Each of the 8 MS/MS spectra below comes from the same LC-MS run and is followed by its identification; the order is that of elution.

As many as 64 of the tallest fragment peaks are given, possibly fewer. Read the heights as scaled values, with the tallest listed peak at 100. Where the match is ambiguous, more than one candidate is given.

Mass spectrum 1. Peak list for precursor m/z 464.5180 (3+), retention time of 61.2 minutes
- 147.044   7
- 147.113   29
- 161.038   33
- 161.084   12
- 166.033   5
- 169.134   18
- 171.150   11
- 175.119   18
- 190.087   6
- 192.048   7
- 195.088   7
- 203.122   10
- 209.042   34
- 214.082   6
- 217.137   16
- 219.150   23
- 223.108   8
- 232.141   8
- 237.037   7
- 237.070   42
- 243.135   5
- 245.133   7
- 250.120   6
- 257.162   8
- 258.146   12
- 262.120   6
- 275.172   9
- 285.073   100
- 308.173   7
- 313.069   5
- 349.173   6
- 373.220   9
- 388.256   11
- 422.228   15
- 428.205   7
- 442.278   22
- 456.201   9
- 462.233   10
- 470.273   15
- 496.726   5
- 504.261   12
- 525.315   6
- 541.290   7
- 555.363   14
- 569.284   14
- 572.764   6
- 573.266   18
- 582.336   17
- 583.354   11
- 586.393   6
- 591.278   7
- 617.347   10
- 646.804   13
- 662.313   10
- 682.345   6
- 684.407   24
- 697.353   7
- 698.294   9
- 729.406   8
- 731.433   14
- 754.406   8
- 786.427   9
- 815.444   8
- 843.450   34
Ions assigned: 147.113 [y1 +K], 275.172 [y2 +Q], 388.256 [y3 +I], 525.315 [y4 +H], 582.336 [y5 +G], 729.406 [y6 +F], 786.427 [y7 +G], 843.450 [y8 +G], 422.228 [y8^2], 496.726 [y9^2 +C[+45.9877]], 313.069 [b2 +C[+45.9877]Y], 257.162 [y2-H2O], 258.146 [y2-NH3], 285.073 [a2], 262.120 [internal-GGF], 308.173 [internal-GHI]
Sequence: C[+45.9877]YSC[+45.9877]GGFGHIQK (90%)

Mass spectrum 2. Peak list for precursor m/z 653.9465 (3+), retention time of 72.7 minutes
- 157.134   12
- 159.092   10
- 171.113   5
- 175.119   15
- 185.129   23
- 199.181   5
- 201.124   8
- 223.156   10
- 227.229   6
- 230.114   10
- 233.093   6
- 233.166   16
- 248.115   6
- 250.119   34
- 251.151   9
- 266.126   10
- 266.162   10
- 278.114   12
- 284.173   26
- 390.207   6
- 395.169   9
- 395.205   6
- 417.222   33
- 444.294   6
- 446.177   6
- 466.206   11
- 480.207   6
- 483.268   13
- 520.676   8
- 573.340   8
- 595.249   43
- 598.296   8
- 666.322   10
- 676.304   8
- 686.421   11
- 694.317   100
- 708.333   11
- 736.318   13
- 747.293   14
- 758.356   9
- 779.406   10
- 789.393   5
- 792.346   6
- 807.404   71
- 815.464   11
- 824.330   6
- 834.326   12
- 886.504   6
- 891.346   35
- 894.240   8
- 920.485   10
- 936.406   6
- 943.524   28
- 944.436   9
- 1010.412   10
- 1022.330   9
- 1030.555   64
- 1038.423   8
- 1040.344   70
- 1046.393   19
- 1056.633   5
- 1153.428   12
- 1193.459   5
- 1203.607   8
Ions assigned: 284.173 [y2 +HK], 483.268 [y4 +AQ], 598.296 [y5 +D], 747.293 [y6 +C[+45.9877]], 834.326 [y7 +S], 891.346 [y8 +G], 446.177 [y8^2], 1040.344 [y9 +C[+45.9877]], 520.676 [y9^2], 1153.428 [y10 +I], 266.126 [b3 +GAH], 395.169 [b4 +E], 466.206 [b5 +A], 595.249 [b6 +E], 694.317 [b7 +V], 807.404 [b8 +L], 920.485 [b9 +I], 266.162 [y2-H2O], 395.205 [y3-NH3], 1022.330 [y9-H2O], 248.115 [b3-H2O], 676.304 [b7-H2O], 789.393 [b8-H2O], 666.322 [a7], 779.406 [a8]
Sequence: GAHEAEVLIC[+45.9877]GSC[+45.9877]DAQHK (90%)
Probably mixed in: NYSGAELEGLVR (2+, m/z 654.34): 175.119 [y1], 278.114 [b2], 444.294 [y4], 573.340 [y5], 686.421 [y6], 815.464 [y7], 886.504 [y8], 943.524 [y9], 1030.555 [y10]

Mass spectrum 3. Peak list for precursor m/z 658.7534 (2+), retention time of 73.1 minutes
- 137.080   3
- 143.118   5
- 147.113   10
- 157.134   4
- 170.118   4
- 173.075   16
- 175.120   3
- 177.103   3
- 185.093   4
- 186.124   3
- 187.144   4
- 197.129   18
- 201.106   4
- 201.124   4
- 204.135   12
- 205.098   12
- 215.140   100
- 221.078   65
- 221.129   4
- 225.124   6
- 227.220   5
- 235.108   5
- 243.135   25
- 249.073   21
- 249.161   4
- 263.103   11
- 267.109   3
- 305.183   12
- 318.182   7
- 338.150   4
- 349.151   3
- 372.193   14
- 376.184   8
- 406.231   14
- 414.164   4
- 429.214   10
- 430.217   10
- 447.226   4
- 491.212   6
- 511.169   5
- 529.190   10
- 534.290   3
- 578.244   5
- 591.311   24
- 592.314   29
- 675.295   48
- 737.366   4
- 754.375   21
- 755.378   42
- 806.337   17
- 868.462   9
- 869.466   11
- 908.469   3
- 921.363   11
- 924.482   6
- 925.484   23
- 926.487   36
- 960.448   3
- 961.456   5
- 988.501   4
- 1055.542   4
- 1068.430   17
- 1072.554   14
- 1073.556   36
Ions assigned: 147.113 [y1 +K], 376.184 [y3 +ND], 491.212 [y4 +D], 578.244 [y5 +S], 675.295 [y6 +P], 338.150 [y6^2], 806.337 [y7 +M], 921.363 [y8 +D], 1068.430 [y9 +F], 249.073 [b2 +C[+45.9877]V], 511.169 [b4 +FD], 221.078 [a2], 414.164 [internal-PSDN], 529.190 [internal-PSDND]
Sequence: C[+45.9877]VFDMPSDNDK (90%)
Probably mixed in: EIFGLYGQTTGK (2+, m/z 657.34): 204.135 [y2], 243.135 [b2], 305.183 [y3], 406.231 [y4], 447.226 [b4], 534.290 [y5], 591.311 [y6], 754.375 [y7], 924.482 [y9]

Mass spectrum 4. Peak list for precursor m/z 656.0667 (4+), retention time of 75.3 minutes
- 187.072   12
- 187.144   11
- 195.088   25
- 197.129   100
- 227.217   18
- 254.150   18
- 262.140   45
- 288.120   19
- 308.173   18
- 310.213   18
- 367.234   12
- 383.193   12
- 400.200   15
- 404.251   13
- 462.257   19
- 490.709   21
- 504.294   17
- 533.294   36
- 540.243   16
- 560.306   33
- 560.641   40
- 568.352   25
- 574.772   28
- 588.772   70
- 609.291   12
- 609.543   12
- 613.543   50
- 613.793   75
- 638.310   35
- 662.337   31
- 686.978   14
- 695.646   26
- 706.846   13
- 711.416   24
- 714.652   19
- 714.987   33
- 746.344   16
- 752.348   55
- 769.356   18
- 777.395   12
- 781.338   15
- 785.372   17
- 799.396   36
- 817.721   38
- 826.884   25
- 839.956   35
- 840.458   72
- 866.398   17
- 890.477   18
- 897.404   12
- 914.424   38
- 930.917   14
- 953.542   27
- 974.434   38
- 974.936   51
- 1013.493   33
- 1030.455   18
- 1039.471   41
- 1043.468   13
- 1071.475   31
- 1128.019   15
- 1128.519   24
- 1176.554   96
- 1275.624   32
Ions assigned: 262.140 [y2 +DK], 462.257 [y4 +SI], 533.294 [y5 +A], 662.337 [y6 +E], 799.396 [y7 +H], 400.200 [y7^2], 914.424 [y8 +D], 1013.493 [y9 +V], 1176.554 [y10 +Y], 1275.624 [y11 +V], 638.310 [y11^2], 706.846 [y12^2 +H], 781.338 [y13^2 +C[+45.9877]], 866.398 [y15^2 +GI], 930.917 [y16^2 +E], 974.434 [y17^2 +S], 695.646 [y18^3 +H], 1071.475 [y19^2 +G], 714.652 [y19^3], 1128.019 [y20^2 +L], 752.348 [y20^3], 785.372 [y21^3 +V], 817.721 [y22^3 +P], 613.543 [y22^4], 367.234 [b4], 890.477 [b9], 897.404 [y8-NH3], 187.072 [internal-EG], 195.088 [internal-GH], 197.129 [internal-PV], 288.120 [internal-EAS], 308.173 [internal-LGH], 310.213 [internal-IPV], 504.294 [internal-PVLGH], 613.793 [y22^4 isotope], 714.987 [y19^3 isotope], 974.936 [y17^2 isotope], 1128.519 [y20^2 isotope]
Sequence: GIPVLGHSEGIC[+45.9877]HVYVDHEASIDK (90%)

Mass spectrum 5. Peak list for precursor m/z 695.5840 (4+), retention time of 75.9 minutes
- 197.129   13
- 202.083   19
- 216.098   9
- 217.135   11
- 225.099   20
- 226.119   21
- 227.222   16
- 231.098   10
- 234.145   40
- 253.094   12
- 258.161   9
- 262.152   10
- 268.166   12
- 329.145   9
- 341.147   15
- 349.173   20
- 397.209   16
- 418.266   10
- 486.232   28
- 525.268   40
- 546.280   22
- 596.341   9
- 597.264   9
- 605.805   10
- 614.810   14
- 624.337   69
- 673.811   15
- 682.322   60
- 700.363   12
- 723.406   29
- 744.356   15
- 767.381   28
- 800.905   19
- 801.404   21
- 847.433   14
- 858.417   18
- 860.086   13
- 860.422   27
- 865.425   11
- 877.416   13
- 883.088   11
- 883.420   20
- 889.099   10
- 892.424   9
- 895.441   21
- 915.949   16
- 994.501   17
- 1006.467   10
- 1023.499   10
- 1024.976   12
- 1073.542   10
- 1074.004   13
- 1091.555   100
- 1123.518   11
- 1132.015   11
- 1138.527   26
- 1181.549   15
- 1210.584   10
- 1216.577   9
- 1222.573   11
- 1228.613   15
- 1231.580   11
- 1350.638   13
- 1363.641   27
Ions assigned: 234.145 [y2 +SK], 349.173 [y3 +D], 486.232 [y4 +H], 700.363 [y6 +TL], 847.433 [y7 +F], 994.501 [y8 +F], 1091.555 [y9 +P], 546.280 [y9^2], 1228.613 [y10 +H], 614.810 [y10^2], 744.356 [y12^2 +MQ], 800.905 [y13^2 +L], 865.425 [y14^2 +E], 915.949 [y15^2 +T], 860.086 [y21^3], 889.099 [y22^3 +S], 202.083 [b2 +NS], 1073.542 [y9-H2O], 605.805 [y10-H2O^2], 801.404 [y13^2 isotope], 860.422 [y21^3 isotope]
Sequence: NSTERPTYTELMQHPFFTLHDSK (99%)
Intensity explained: 38%
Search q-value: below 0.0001

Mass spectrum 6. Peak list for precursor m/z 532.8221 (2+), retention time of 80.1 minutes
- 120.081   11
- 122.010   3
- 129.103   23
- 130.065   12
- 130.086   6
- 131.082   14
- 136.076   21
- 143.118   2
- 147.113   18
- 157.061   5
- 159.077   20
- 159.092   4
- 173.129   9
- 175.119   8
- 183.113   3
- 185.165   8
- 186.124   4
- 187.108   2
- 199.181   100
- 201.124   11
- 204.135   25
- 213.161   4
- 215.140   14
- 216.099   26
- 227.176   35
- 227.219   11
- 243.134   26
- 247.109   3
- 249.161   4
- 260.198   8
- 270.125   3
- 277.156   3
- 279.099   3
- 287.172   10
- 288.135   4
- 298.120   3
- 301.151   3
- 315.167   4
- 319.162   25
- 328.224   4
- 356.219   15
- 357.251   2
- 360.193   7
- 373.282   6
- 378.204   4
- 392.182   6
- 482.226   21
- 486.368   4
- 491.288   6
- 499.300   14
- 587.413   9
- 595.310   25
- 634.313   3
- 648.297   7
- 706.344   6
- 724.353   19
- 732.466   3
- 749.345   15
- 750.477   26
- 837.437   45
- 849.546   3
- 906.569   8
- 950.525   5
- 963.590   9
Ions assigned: 147.113 [y1 +K], 260.198 [y2 +L], 373.282 [y3 +L], 486.368 [y4 +L], 587.413 [y5 +T], 750.477 [y6 +Y], 849.546 [y7 +V], 906.569 [y8 +G], 963.590 [y9 +G], 159.077 [b2 +TG], 216.099 [b3 +G], 315.167 [b4 +V], 129.103 [y1-H2O], 130.086 [y1-NH3], 732.466 [y6-H2O], 131.082 [a2], 287.172 [a4], 328.224 [internal-TLL], 360.193 [internal-YTL-H2O], 378.204 [internal-YTL], 491.288 [internal-YTLL], 136.076 [imm Y]
Sequence: TGGVYTLLLK (99%)
Intensity explained: 31%
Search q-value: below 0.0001
Probably mixed in: LILELYDGK (2+, m/z 532.30): 204.135 [y2], 227.176 [b2], 319.162 [y3], 482.226 [y4], 595.310 [y5], 724.353 [y6], 837.437 [y7], 950.525 [y8]

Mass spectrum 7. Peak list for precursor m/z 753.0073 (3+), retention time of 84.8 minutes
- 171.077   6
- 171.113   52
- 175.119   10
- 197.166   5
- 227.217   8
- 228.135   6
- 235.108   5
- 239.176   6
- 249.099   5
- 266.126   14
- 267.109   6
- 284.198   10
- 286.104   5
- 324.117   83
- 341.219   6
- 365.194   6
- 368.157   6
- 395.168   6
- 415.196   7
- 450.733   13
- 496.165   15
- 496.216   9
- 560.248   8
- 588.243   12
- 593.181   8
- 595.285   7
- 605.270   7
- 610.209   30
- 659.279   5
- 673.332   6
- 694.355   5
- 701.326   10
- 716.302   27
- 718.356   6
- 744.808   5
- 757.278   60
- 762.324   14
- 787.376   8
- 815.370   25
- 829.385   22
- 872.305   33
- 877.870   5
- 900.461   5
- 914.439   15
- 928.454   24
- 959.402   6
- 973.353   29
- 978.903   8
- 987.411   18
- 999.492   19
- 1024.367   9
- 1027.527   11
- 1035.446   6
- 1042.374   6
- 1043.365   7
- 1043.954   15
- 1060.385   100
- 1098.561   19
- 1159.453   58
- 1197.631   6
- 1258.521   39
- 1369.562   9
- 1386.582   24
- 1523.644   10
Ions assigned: 175.119 [y1 +R], 324.117 [y2 +C[+45.9877]], 496.165 [y4 +GD], 610.209 [y5 +N], 757.278 [y6 +F], 872.305 [y7 +D], 973.353 [y8 +T], 1060.385 [y9 +S], 1159.453 [y10 +V], 1258.521 [y11 +V], 1386.582 [y12 +Q], 1523.644 [y13 +H], 762.324 [y13^2], 987.411 [y17^2], 1043.954 [y18^2 +L], 171.113 [b2 +GI], 284.198 [b3 +L], 341.219 [b4 +G], 999.492 [b9], 1098.561 [b10 +V], 1197.631 [b11 +V], 593.181 [y5-NH3], 1042.374 [y9-H2O], 1043.365 [y9-NH3], 1369.562 [y12-NH3], 978.903 [y17-NH3^2], 1035.446 [y18-NH3^2], 228.135 [internal-QV], 249.099 [internal-EH-H2O], 266.126 [internal-HQ], 267.109 [internal-EH], 365.194 [internal-HQV], 368.157 [internal-TEH], 395.168 [internal-EHQ], 496.216 [internal-TEHQ]
Sequence: GILGYTEHQVVSTDFNGDC[+45.9877]R (90%)

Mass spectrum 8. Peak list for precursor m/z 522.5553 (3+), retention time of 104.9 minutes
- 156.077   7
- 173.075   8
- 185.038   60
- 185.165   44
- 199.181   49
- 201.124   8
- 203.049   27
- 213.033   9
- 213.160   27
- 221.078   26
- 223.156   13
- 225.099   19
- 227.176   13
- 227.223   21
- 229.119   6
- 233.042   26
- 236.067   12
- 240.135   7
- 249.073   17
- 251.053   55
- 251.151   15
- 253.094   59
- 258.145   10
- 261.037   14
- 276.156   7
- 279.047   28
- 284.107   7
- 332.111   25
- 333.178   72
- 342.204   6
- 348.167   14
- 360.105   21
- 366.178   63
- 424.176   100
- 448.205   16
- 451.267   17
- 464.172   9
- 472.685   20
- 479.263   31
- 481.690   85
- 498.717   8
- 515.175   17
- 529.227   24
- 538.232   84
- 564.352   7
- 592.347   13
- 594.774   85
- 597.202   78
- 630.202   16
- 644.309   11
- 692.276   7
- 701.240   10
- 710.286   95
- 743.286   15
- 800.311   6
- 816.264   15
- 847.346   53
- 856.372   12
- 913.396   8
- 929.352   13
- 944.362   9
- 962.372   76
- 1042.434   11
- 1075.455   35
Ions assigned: 276.156 [y2 +EK], 333.178 [y3 +G], 448.205 [y4 +D], 597.202 [y5 +C[+45.9877]], 710.286 [y6 +L], 847.346 [y7 +H], 424.176 [y7^2], 962.372 [y8 +D], 481.690 [y8^2], 1075.455 [y9 +L], 538.232 [y9^2], 594.774 [y10^2 +L], 644.309 [y11^2 +V], 279.047 [b2 +EC[+45.9877]], 856.372 [b7], 258.145 [y2-H2O], 692.276 [y6-H2O], 944.362 [y8-H2O], 472.685 [y8-H2O^2], 529.227 [y9-H2O^2], 261.037 [b2-H2O], 360.105 [b3-H2O], 251.053 [a2], 185.165 [internal-VL-CO], 199.181 [internal-LL-CO], 201.124 [internal-LD-CO], 213.160 [internal-VL], 221.078 [internal-C[+45.9877]V-CO], 223.156 [internal-HL-CO], 225.099 [internal-DH-CO], 227.176 [internal-LL], 229.119 [internal-LD], 249.073 [internal-C[+45.9877]V], 251.151 [internal-HL], 253.094 [internal-DH], 342.204 [internal-LLD], 366.178 [internal-LDH], 479.263 [internal-LLDH], 515.175 [internal-DHLC[+45.9877]]
Sequence: EC[+45.9877]VLLDHLC[+45.9877]DGEK (90%)

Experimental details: In terms of species, the sample is from Danio rerio. The peptides come from proteins digested with trypsin. Fragmentation technique: HCD.